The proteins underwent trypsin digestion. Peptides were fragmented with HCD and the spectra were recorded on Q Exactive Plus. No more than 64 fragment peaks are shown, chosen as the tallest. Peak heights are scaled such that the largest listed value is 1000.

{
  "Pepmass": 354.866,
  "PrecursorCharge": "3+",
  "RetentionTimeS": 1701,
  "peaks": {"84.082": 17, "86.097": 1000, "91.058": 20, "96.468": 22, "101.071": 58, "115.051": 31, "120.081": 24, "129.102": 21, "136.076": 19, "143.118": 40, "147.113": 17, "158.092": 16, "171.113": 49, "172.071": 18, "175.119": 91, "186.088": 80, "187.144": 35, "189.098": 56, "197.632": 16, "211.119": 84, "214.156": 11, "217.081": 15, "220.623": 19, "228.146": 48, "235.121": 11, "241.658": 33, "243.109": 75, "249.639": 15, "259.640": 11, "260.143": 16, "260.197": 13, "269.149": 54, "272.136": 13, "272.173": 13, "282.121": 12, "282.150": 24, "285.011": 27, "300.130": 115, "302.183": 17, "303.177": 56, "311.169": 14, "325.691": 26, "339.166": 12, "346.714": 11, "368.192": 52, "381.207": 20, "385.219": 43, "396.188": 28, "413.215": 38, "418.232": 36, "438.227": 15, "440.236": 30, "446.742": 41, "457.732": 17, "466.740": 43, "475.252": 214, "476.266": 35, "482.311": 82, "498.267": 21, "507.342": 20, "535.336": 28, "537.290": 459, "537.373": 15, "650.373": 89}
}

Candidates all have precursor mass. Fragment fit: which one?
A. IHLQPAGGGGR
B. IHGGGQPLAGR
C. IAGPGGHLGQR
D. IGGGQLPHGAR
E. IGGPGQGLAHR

Option D: IGGGQLPHGAR. Compare the matched b and y ions: 2 for A, 3 for B, 3 for C, 13 for D and 5 for E.

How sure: 99%
Assigned peaks: 86.10 (immonium L/I), 101.07 (immonium Q), 115.05 (int GG), 143.12 (a(2)), 158.09 (y(1)-NH3), 171.11 (b(2)), 172.07 (int GGG), 175.12 (y(1)), 186.09 (int GQ), 220.62 (y(4)^2), 228.15 (y(2)-H2O), 235.12 (int PH), 243.11 (int GGQ), 269.15 (y(5)^2), 300.13 (int GGGQ), 303.18 (y(3)), 325.69 (y(6)^2), 381.21 (y(7)-NH3^2), 385.22 (a(5)), 396.19 (b(5)-NH3), 413.22 (b(5)), 418.23 (y(8)^2), 438.23 (y(9)-NH3^2), 440.24 (y(4)), 446.74 (y(9)^2), 466.74 (y(10)-NH3^2), 475.25 (y(10)^2), 476.27 (int QLPH), 537.29 (y(5)), 650.37 (y(6))